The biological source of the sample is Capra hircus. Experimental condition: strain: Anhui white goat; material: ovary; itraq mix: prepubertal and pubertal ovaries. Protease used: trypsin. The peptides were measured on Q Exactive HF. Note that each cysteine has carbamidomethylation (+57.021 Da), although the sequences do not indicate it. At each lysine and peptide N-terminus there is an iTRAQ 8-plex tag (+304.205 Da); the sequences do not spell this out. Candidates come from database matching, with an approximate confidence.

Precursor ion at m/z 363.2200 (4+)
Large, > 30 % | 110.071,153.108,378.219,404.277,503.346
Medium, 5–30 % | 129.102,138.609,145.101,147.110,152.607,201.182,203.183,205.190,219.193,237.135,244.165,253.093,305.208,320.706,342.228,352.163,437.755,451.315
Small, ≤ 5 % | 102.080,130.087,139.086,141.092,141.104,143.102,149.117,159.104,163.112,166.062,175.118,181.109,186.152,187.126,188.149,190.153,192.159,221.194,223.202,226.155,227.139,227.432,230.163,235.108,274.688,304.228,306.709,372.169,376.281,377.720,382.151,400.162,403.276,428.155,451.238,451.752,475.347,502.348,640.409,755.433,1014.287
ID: VVHDFPK (0.99)
Modifications: only the fixed ones | Formula: C54[13C]14H108N16[15N]2O16 | Theoretical neutral mass: 1448.8601 Da | Mass error: -6.3 ppm | Backbone bonds with an ion: 6 of 6 | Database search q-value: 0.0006 | Taxon: Capra hircus | Precursor neutral mass: 1448.851 Da | Order not fixed by the main ion series: none
Matched peaks: 110.071 [imm(H)], 237.135 [int(VH)], 253.093 [int(HD)], 274.688 [y2++], 320.706 [b3++], 376.281 [a1], 378.219 [b4++], 404.277 [b1], 451.315 [y1], 451.752 [b5++], 475.347 [a2], 503.346 [b2], 640.409 [b3], 755.433 [b4]